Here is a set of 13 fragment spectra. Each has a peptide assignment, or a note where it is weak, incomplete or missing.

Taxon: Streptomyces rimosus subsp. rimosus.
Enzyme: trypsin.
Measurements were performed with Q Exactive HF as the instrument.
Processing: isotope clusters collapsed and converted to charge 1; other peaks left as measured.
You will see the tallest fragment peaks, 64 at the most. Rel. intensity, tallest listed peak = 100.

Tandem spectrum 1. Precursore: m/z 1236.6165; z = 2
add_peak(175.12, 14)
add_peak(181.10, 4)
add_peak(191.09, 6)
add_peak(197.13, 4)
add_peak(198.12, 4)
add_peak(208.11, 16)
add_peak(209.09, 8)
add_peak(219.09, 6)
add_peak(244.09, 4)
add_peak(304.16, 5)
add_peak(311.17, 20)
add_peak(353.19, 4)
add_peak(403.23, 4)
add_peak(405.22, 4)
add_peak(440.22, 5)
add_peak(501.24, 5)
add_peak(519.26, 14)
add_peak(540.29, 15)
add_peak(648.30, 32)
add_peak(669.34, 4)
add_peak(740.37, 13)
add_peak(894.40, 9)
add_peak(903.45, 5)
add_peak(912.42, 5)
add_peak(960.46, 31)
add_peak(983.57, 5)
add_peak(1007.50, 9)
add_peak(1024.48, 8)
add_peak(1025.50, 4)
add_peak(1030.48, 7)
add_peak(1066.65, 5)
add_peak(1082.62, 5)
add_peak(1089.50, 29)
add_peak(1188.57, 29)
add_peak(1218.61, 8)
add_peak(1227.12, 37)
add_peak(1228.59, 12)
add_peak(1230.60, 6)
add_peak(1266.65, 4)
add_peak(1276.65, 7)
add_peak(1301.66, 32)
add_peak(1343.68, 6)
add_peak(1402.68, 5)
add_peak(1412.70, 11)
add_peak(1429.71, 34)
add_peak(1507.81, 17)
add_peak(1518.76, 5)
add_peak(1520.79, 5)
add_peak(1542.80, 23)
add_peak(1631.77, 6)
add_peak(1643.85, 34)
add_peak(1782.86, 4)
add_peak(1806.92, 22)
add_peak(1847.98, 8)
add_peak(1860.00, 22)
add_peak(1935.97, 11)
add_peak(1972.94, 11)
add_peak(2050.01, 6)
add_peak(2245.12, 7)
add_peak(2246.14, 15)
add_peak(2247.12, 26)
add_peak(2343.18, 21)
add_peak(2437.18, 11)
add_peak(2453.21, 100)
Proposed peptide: QPPVNEYTLQLVEGYAEHVER picked at isotope +1
Posterior probability: 0.99
Peak identities:
175.12,y1 +R
304.16,y2 +E
403.23,y3 +V
540.29,y4 +H
669.34,y5 +E
740.37,y6 +A
960.46,y8 +GY
1089.50,y9 +E
1188.57,y10 +V
1301.66,y11 +L
1429.71,y12 +Q
1542.80,y13 +L
1643.85,y14 +T
1806.92,y15 +Y
1935.97,y16 +E
2050.01,y17 +N
1025.50,y17++
2246.14,y19 +PV
2343.18,y20 +P
208.11,b2-H2O
209.09,b2-NH3
405.22,b4-NH3
519.26,b5-NH3
648.30,b6-NH3
912.42,b8-NH3
1266.65,b11-NH3
198.12,a2
1227.12,parent-H2O++
197.13,int(PV)
244.09,int(NE)
311.17,int(PVN)
440.22,int(PVNE)

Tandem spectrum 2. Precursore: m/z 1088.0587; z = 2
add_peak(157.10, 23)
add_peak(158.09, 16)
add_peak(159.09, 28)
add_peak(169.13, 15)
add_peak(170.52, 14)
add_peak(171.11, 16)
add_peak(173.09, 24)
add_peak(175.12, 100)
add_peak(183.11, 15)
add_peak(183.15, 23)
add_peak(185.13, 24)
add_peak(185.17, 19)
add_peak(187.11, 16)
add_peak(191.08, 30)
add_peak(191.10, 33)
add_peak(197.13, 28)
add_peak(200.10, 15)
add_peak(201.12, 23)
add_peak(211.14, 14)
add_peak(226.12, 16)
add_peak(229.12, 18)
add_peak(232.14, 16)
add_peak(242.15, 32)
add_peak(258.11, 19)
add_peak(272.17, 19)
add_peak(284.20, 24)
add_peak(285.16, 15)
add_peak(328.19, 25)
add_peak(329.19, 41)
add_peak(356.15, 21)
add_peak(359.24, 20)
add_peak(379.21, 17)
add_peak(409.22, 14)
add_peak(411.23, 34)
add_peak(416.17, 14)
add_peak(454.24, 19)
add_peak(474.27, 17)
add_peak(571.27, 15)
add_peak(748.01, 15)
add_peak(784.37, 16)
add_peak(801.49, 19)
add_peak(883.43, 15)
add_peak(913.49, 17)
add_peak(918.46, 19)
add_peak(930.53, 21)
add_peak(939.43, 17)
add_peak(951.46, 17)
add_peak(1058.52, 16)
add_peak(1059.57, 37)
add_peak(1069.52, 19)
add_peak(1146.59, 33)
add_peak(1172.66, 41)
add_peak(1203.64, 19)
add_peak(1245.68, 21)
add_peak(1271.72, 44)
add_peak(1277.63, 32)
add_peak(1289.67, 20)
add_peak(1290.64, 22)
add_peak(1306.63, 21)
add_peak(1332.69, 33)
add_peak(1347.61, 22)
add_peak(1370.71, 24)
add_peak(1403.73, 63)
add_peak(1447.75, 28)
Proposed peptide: GAEIWTLASVAEQISAAFPGR picked at isotope +1
Posterior probability: 0.55
Peak identities:
175.12,y1 +R
232.14,y2 +G
329.19,y3 +P
1146.59,y11
1332.69,y13 +SV
1403.73,y14 +A
258.11,b3 +GAE
158.09,y1-NH3
1058.52,y10-NH3
159.09,imm. W

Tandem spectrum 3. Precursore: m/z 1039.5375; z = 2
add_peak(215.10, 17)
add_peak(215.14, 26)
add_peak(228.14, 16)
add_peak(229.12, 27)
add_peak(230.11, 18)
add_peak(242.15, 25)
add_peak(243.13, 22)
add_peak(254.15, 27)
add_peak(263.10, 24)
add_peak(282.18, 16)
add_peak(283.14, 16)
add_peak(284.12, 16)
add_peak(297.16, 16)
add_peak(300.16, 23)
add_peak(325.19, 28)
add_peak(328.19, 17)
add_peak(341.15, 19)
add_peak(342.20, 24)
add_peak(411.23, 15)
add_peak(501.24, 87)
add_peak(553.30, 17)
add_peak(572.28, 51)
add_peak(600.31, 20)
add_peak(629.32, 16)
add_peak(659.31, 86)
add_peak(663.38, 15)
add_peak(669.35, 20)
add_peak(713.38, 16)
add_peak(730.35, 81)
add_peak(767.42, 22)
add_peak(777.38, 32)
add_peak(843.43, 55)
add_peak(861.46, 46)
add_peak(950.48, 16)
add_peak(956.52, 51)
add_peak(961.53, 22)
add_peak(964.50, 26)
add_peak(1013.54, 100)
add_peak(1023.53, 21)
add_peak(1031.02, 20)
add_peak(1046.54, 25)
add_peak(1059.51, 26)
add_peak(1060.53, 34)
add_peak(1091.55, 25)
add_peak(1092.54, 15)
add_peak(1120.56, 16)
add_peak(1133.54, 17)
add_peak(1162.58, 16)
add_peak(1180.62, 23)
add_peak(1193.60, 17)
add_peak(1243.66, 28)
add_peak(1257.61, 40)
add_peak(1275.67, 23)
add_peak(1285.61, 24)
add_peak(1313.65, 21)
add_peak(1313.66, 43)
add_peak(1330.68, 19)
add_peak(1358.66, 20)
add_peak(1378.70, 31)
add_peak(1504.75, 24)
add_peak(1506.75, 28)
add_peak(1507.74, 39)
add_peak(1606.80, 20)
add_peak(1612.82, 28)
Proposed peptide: GLTAEVGASLSSGAVIC[Carbamidomethyl]EIKD picked at isotope +1
Posterior probability: 0.40
Peak identities:
777.38,y6
1091.55,y10
1378.70,y13 +SLS
1506.75,y15 +GA
254.15,b3-H2O
325.19,b4-H2O
553.30,b6-H2O

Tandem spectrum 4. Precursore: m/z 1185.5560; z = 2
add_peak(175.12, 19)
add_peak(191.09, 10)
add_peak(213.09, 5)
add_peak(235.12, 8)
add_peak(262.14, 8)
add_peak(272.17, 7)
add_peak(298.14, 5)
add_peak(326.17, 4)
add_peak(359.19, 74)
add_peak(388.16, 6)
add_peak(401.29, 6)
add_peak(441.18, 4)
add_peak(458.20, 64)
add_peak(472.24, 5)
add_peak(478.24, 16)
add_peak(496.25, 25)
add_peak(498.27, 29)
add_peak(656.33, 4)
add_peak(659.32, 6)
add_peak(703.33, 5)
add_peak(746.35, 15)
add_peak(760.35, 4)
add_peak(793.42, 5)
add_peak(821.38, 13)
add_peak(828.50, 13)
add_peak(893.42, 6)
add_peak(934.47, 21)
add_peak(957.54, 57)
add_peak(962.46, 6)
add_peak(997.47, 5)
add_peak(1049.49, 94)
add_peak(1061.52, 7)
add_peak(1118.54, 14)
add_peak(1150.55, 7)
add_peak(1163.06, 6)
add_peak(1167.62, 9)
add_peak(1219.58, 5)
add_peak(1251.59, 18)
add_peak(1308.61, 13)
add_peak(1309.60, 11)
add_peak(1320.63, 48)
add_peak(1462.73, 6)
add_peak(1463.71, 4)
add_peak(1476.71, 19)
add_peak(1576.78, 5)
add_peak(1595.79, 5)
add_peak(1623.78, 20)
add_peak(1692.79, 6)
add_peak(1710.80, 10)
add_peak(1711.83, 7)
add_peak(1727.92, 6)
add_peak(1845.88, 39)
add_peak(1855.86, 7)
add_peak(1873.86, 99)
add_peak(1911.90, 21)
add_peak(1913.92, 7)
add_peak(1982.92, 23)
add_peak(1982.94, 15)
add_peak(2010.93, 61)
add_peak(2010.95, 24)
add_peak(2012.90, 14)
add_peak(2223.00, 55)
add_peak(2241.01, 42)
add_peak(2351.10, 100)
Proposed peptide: RGEDYSILDTTGPAFSYHPDK picked at isotope +1
Posterior probability: 0.99
Peak identities:
262.14,y2 +DK
359.19,y3 +P
496.25,y4 +H
659.32,y5 +Y
746.35,y6 +S
893.42,y7 +F
1061.52,y9 +PA
1118.54,y10 +G
1219.58,y11 +T
1320.63,y12 +T
1911.90,y17
458.20,b4
821.38,b7 +YSI
934.47,b8 +L
1049.49,b9 +D
1150.55,b10 +T
1251.59,b11 +T
1308.61,b12 +G
703.33,b13++ +P
1476.71,b14 +A
1623.78,b15 +F
1710.80,b16 +S
1873.86,b17 +Y
2010.93,b18 +H
2223.00,b20 +PD
478.24,y4-H2O
441.18,b4-NH3
1692.79,b16-H2O
1855.86,b17-H2O
1845.88,a17
1982.94,a18
213.09,int(PD)
235.12,int(HP)
388.16,int(SYH)

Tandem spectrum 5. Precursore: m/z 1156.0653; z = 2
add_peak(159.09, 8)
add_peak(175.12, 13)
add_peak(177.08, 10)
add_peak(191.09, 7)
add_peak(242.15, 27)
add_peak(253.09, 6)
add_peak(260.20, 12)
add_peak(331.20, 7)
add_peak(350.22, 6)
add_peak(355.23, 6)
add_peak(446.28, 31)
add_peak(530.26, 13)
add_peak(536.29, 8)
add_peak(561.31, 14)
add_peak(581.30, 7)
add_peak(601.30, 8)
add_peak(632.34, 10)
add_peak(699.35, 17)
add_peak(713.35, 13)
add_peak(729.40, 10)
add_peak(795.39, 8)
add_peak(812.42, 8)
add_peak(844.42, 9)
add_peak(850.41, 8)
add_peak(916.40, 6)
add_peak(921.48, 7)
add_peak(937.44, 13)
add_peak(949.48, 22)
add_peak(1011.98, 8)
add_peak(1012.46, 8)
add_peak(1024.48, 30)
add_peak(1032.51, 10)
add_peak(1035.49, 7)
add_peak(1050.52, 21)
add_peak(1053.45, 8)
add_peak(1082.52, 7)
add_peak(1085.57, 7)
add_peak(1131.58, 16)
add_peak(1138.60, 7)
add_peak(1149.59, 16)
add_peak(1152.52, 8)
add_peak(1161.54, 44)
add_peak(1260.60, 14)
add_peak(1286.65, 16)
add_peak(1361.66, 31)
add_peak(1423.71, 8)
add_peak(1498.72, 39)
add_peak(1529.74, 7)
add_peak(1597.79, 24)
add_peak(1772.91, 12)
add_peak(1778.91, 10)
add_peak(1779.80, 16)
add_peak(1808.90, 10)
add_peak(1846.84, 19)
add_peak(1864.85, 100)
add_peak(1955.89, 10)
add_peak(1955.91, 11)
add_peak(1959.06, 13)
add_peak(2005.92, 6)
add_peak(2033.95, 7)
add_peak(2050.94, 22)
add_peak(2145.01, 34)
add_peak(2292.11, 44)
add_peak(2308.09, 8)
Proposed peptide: AGLLNEDVHTVHSSSMADWLK picked at isotope +1
Posterior probability: 0.99
Peak identities:
260.20,y2 +LK
446.28,y3 +W
561.31,y4 +D
632.34,y5 +A
850.41,y7 +SM
937.44,y8 +S
1024.48,y9 +S
1161.54,y10 +H
1260.60,y11 +V
1361.66,y12 +T
1498.72,y13 +H
1597.79,y14 +V
1955.89,y17 +NED
242.15,b3 +AGL
355.23,b4 +L
713.35,b7 +NED
812.42,b8 +V
949.48,b9 +H
1050.52,b10 +T
1149.59,b11 +V
1286.65,b12 +H
1864.85,b18
2050.94,b19 +W
1082.52,b20++ +L
581.30,b6-NH3
795.39,b8-NH3
1032.51,b10-H2O
1131.58,b11-H2O
1529.74,b15-H2O
1846.84,b18-H2O
921.48,a9
159.09,imm. W

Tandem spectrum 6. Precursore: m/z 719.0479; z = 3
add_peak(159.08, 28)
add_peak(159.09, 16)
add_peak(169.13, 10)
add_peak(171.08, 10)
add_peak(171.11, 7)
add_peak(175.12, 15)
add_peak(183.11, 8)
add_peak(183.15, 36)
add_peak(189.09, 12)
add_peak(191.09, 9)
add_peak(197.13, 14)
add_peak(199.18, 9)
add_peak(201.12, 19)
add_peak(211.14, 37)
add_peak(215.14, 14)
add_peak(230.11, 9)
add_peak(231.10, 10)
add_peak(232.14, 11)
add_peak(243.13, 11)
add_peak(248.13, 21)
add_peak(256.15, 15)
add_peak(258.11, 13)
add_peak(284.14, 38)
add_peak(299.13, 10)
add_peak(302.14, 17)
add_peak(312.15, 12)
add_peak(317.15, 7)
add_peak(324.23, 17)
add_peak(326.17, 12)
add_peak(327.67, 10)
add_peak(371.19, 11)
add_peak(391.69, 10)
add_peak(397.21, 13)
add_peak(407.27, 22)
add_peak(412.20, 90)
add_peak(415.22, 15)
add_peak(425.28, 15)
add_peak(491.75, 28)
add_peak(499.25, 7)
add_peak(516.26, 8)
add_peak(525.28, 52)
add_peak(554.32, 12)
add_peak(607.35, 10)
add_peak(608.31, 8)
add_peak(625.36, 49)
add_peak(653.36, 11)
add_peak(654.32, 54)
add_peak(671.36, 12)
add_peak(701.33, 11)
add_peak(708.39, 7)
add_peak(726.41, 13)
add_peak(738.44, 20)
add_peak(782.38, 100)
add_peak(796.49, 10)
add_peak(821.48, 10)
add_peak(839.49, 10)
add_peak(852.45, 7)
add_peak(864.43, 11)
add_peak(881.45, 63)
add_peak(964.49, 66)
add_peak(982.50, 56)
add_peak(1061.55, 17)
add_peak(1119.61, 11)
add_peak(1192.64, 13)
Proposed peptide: PWQIEQVTPILTEALTSTGA
Posterior probability: 0.90
Peak identities:
248.13,y3 +TGA
284.14,b2 +PW
412.20,b3 +Q
525.28,b4 +I
654.32,b5 +E
782.38,b6 +Q
881.45,b7 +V
982.50,b8 +T
1192.64,b10 +PI
230.11,y3-H2O
317.15,y4-H2O
864.43,b7-NH3
964.49,b8-H2O
1061.55,b9-H2O
256.15,a2
159.08,int(TG)
171.08,int(TS-H2O)
183.11,int(VT-H2O)
183.15,int(PI-CO)
189.09,int(TS)
197.13,int(LT-H2O)
201.12,int(VT)
211.14,int(PI)
215.14,int(LT)
231.10,int(TE)
243.13,int(IE)
258.11,int(EQ)
302.14,int(TEA)
324.23,int(PIL)
371.19,int(QIE)
415.22,int(LTEA)
425.28,int(TPIL)
499.25,int(QIEQ)
625.36,int(PILTEA)
159.09,imm. W

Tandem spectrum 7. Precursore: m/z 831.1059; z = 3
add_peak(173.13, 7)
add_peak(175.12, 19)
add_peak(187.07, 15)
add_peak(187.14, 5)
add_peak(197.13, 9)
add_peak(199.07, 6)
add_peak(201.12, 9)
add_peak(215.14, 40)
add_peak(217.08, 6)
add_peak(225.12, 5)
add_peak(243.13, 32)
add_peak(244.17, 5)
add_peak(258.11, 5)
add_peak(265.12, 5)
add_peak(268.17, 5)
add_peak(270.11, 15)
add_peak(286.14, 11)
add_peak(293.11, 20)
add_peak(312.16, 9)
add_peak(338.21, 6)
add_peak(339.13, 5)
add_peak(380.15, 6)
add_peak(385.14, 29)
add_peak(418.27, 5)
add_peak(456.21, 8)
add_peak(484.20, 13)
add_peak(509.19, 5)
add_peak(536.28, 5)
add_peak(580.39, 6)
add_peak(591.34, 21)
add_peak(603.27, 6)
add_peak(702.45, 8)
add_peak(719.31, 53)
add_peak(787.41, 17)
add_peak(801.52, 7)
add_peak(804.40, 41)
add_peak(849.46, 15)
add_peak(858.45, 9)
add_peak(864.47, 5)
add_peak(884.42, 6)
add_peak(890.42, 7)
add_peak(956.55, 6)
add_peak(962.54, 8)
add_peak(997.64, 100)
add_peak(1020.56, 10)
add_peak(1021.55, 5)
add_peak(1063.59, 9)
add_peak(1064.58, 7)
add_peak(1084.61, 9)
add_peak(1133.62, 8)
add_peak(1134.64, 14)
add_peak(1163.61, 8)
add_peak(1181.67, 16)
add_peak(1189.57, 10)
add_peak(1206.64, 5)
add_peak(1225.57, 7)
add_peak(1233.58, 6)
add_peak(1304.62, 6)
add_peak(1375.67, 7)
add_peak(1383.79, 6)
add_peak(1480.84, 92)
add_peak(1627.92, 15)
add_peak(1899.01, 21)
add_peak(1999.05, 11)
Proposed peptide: ELLSEYEFPGDDVPVVK[Carbamidomethyl]VSALK
Posterior probability: 0.40
Peak identities:
418.27,y4
702.45,y6 +K[Carbamidomethyl]V
801.52,y7 +V
997.64,y9 +PV
1383.79,y13
1480.84,y14 +P
1627.92,y15 +F
243.13,b2 +EL
201.12,y4-NH3++
225.12,b2-H2O
338.21,b3-H2O
215.14,a2
270.11,int(PGD)
312.16,int(DVP)
380.15,int(SEY)
385.14,int(PGDD)
484.20,int(PGDDV)
509.19,int(SEYE)
580.39,int(PVVK[Carbamidomethyl]V)

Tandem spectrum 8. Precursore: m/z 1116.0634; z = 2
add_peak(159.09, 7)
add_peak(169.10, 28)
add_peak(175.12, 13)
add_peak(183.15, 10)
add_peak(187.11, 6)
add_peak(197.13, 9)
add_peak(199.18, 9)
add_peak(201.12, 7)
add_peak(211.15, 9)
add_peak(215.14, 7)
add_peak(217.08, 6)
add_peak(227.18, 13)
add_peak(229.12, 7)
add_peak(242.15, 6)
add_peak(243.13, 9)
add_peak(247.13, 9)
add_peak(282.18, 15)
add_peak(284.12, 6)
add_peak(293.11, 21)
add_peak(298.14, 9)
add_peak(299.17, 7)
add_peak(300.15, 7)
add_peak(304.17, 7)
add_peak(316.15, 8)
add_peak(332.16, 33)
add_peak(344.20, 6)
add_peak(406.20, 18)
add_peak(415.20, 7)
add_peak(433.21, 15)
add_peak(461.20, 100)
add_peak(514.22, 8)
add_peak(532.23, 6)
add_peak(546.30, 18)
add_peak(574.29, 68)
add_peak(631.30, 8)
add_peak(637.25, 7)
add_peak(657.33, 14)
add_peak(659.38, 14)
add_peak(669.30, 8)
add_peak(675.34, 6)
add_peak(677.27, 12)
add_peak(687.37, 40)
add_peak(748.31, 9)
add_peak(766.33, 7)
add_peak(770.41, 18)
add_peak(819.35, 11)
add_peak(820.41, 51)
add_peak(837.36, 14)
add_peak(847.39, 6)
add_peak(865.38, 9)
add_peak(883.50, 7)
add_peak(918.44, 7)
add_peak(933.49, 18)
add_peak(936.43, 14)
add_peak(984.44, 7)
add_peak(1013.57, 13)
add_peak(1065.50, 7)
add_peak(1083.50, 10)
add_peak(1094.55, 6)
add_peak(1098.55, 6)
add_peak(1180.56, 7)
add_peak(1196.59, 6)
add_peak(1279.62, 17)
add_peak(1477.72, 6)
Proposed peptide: VSLDTDYAAFLTLPAYELLD picked at isotope +1
Posterior probability: 0.90
Peak identities:
247.13,y2 +LD
820.41,y7
933.49,y8 +L
187.11,b2 +VS
631.30,b6
865.38,b8 +YA
936.43,b9 +A
1083.50,b10 +F
1196.59,b11 +L
229.12,y2-H2O
169.10,b2-H2O
282.18,b3-H2O
847.39,b8-H2O
1065.50,b10-H2O
1279.62,b12-H2O
298.14,int(SLD-H2O)
316.15,int(SLD)
332.16,int(PAY)
406.20,int(YEL)
461.20,int(PAYE)
574.29,int(PAYEL)
687.37,int(PAYELL)

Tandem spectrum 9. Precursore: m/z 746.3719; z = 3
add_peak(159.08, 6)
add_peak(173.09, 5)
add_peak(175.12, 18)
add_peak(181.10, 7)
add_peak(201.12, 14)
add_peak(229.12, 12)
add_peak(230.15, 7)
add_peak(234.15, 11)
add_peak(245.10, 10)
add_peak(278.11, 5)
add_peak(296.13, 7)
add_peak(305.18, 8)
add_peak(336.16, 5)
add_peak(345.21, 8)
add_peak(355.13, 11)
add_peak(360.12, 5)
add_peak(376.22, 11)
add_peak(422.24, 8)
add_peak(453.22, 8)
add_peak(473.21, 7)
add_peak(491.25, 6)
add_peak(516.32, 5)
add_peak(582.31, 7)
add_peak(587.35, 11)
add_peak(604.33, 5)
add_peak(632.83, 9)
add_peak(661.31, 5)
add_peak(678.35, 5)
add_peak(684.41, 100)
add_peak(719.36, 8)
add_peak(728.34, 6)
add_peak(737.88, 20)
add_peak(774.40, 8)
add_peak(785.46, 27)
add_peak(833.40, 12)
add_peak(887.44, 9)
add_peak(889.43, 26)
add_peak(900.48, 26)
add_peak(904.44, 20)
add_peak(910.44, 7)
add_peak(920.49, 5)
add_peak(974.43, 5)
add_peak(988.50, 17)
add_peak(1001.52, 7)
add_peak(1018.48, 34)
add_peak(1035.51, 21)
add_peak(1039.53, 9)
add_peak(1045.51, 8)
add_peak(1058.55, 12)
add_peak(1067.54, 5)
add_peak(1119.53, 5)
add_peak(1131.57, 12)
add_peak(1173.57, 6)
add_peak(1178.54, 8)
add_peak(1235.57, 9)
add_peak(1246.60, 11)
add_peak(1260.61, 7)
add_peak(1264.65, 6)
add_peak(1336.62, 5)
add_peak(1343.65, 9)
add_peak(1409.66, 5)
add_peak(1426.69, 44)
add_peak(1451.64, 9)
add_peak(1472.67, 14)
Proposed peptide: IDLHTHSTASDGTDTPAELVR picked at isotope +1
Posterior probability: 0.90
Peak identities:
175.12,y1 +R
516.32,y4 +ELV
587.35,y5 +A
684.41,y6 +P
785.46,y7 +T
900.48,y8 +D
1001.52,y9 +T
1058.55,y10 +G
1173.57,y11 +D
1260.61,y12 +S
229.12,b2 +ID
1178.54,b11
1235.57,b12 +G
1336.62,b13 +T
1451.64,b14 +D
887.44,b8-H2O
1045.51,b10-H2O
201.12,a2

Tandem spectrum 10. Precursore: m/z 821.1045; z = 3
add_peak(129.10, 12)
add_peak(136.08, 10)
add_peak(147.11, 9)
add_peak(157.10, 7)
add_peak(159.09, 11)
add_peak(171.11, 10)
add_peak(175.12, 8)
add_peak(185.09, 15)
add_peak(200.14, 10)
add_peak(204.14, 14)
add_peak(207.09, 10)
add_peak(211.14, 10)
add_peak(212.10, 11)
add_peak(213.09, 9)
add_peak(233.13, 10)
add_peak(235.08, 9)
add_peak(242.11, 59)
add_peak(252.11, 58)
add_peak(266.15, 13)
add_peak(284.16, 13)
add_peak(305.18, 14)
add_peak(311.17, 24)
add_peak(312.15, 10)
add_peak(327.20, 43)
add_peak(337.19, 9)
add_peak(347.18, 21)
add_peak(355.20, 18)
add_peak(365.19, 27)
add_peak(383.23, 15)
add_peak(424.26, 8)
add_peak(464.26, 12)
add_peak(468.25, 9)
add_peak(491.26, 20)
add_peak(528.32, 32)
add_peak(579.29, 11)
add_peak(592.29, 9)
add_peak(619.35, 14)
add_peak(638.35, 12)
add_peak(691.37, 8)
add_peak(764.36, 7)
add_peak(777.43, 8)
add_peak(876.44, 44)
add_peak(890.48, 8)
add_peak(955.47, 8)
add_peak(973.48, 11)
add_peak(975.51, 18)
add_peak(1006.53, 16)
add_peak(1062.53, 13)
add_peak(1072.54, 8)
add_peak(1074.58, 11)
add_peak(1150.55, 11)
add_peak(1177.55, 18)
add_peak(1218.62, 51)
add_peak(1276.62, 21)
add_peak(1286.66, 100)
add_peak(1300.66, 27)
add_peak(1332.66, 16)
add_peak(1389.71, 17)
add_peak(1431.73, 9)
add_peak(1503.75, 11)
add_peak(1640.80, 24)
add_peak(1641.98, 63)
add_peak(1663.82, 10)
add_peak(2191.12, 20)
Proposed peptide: LGVPYAERPGTTVIDYAQPNVAK picked at isotope +2
Posterior probability: 0.50
Peak identities:
147.11,y1 +K
528.32,y5
890.48,y8 +YAQ
171.11,b2 +LG
129.10,y1-H2O
200.14,y2-H2O
1006.53,b19-NH3++
136.08,imm. Y

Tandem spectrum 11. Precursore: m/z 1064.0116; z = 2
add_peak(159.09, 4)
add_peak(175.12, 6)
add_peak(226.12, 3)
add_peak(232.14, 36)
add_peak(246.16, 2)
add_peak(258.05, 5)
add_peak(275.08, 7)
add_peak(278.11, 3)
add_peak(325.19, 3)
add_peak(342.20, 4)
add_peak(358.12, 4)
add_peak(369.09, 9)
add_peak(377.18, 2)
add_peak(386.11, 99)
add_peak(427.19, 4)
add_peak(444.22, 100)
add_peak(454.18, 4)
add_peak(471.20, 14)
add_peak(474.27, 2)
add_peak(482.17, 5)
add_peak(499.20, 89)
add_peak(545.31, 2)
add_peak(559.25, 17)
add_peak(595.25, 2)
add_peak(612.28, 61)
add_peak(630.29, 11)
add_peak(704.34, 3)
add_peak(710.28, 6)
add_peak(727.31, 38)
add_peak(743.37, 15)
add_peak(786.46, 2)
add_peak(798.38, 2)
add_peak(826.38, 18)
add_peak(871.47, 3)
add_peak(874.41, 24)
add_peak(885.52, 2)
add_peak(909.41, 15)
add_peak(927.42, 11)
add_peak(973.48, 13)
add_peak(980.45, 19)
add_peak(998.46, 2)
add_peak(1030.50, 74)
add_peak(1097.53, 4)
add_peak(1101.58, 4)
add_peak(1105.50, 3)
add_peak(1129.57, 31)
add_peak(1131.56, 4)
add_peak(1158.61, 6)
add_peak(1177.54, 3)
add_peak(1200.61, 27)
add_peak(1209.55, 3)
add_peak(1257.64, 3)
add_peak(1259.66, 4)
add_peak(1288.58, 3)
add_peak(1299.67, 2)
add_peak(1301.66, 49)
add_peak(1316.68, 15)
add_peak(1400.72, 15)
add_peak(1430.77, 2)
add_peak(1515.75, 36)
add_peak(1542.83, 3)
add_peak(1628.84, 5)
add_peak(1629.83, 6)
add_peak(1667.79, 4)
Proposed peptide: C[Carbamidomethyl]NQ[Ammonia-loss]LLDVTAVGVMLADPDGR
Posterior probability: 0.70
Alternative assignments: C[Carbamidomethyl]N[Ammonia-loss]QLLDVTAVGVMLADPDGR 0.05
The fragments leave the site open.
Peak identities (top candidate):
175.12,y1 +R
232.14,y2 +G
444.22,y4 +PD
559.25,y5 +D
630.29,y6 +A
743.37,y7 +L
874.41,y8 +M
973.48,y9 +V
1030.50,y10 +G
1129.57,y11 +V
1200.61,y12 +A
1301.66,y13 +T
1400.72,y14 +V
1515.75,y15 +D
1628.84,y16 +L
871.47,y17++ +L
275.08,b2 +C[Carbamidomethyl]N
386.11,b3 +Q[Ammonia-loss]
499.20,b4 +L
612.28,b5 +L
727.31,b6 +D
826.38,b7 +V
927.42,b8 +T
998.46,b9 +A
1097.53,b10 +V
427.19,y4-NH3
258.05,b2-NH3
369.09,b3-NH3
482.17,b4-NH3
595.25,b5-NH3
710.28,b6-NH3
909.41,b8-H2O
980.45,b9-H2O
358.12,a3
471.20,a4
798.38,a7
342.20,int(LLD)

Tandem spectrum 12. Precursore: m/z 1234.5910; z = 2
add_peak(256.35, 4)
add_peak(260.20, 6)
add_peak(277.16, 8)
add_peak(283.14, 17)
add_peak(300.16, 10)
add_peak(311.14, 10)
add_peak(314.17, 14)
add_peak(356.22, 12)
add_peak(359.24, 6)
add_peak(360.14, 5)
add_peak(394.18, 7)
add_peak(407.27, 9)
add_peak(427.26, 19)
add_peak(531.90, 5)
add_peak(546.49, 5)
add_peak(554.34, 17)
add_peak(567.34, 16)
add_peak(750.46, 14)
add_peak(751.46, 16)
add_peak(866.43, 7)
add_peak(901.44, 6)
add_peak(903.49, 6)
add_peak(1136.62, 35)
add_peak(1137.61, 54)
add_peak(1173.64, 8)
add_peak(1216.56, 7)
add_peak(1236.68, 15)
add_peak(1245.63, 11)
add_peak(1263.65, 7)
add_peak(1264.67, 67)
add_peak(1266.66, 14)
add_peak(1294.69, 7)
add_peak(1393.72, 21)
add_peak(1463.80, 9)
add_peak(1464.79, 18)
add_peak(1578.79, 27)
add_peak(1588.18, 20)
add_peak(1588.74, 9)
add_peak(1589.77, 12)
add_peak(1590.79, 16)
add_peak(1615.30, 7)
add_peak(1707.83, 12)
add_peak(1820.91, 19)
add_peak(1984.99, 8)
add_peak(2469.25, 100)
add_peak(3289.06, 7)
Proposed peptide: FYTEEGNYDLVGNN[Deamidated]TPVFFIK
Posterior probability: 0.45
Alternative assignments: FYTEEGNYDLVGN[Deamidated]NTPVFFIK 0.45
The fragments leave the site open.
Peak identities (top candidate):
260.20,y2 +IK
407.27,y3 +F
554.34,y4 +F
750.46,y6 +PV
1137.61,y10
1236.68,y11 +V
1464.79,y13 +DL
311.14,b2 +FY
394.18,b3-H2O
283.14,a2
360.14,int(TEE)

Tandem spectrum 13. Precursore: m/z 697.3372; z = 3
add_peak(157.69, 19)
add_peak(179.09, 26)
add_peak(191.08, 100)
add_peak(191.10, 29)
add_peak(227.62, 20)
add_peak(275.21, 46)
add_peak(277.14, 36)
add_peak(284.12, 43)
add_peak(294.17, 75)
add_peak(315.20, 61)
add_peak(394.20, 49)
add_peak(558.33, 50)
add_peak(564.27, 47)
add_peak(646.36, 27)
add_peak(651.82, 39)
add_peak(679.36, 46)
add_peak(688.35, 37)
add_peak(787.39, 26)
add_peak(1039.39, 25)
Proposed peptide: HRPPSPDGPADTTDSPADKK picked at isotope +1
Posterior probability: 0.90
Peak identities:
275.21,y2 +KK
558.33,y5 +PAD
651.82,y13++
294.17,b2 +HR
787.39,b7
394.20,b7++
564.27,b11++
277.14,b2-NH3
284.12,int(PAD)